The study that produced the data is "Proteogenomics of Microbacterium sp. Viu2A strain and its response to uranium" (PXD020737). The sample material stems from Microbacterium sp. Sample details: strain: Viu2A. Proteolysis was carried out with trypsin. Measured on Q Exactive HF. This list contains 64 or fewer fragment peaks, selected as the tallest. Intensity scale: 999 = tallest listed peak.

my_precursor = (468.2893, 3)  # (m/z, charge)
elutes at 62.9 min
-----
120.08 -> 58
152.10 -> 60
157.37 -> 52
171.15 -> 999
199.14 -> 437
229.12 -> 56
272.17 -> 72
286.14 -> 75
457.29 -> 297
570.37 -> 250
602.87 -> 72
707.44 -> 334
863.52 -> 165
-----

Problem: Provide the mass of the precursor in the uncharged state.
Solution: (m/z − 1.00728) × 3 = 1401.846 Da.

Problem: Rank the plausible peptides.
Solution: VVLDIGVHLGKPR, confident, 99%

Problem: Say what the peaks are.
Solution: a2 171.15, b2 199.14, internal LD 229.12, y2 272.17, internal DIG 286.14, y4 457.29, y5 570.37, y11(2+) 602.87, y6 707.44, y8 863.52